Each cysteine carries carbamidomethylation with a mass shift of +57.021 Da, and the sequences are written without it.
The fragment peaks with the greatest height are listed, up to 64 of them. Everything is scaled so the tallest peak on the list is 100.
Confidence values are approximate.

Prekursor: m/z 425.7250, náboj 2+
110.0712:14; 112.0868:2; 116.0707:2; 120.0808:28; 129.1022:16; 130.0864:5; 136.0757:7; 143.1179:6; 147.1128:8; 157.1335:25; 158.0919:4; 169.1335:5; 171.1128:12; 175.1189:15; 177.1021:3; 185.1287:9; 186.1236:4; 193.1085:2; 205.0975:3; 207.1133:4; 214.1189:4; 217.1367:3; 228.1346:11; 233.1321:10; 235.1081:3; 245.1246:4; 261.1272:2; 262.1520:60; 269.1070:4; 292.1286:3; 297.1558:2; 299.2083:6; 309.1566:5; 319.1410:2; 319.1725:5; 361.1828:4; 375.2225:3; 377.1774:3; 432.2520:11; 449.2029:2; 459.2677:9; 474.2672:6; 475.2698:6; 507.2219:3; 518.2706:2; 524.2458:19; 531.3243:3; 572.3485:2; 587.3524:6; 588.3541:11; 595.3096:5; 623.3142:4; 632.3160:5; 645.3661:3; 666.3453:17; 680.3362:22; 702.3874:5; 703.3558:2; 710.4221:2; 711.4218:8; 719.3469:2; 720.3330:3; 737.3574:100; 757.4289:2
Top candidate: IGGVFDSR [firm, 99%]
Elemental formula: C37H59N11O12
Matched intensity: 55%
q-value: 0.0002
Explained peaks:
y7 737.3574
y2 262.1520
immonium F 120.0808
y6 680.3362
y4 524.2458
y1 175.1189
b2 171.1128
b3 228.1346
b5 474.2672
a2 143.1179
y1-NH3 158.0919
y2-NH3 245.1246
int(GGV) 214.1189
y5 623.3142
y4-NH3 507.2219
y3 377.1774
y7-NH3 720.3330
immonium R-NH3 112.0868
y7-H2O 719.3469
int(VFDS) 449.2029

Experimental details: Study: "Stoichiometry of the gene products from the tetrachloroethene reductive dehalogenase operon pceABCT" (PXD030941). The material is from Dehalobacter restrictus. Enzyme used for proteolysis: trypsin. Instrument used: Orbitrap Exploris 480. Fragmentation used: HCD.